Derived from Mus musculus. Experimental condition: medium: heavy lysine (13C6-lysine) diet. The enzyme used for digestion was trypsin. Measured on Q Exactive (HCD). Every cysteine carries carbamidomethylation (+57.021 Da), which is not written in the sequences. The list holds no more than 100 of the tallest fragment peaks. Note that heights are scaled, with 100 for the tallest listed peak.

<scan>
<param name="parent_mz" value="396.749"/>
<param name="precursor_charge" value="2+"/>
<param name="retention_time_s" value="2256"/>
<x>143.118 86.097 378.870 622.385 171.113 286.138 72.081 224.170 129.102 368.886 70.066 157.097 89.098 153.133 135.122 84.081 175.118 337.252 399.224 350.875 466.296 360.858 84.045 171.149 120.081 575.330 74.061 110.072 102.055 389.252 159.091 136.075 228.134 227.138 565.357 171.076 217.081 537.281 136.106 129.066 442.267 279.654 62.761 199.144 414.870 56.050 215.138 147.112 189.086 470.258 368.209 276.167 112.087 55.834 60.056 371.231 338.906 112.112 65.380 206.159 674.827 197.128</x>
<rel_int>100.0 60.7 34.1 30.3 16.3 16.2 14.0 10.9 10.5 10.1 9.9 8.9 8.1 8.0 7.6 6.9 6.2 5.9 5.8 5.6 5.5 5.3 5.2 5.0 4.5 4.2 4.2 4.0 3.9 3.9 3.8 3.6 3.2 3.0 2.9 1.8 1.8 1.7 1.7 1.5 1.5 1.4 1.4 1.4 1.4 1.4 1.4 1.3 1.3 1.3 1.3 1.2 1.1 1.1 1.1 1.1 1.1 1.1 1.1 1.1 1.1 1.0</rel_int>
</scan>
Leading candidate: GLGVEIAK(+6)
Match confidence: very strong
Mods: a heavy SILAC label on K8 | Calculated mass: 791.4848 Da | Matched intensity: 67%
Peak annotations:
72.081,imm(V)
84.045,imm(E-H2O)
86.097,imm(L/I)
102.055,imm(E)
129.102,internal-GV-CO
135.122,y1-H2O
136.106,y1-NH3
143.118,a2
153.133,y1
157.097,internal-GV
171.113,b2
206.159,y2-H2O
224.170,y2
228.134,b3
286.138,internal-GVE
337.252,y3
399.224,internal-LGVE
466.296,y4
622.385,y6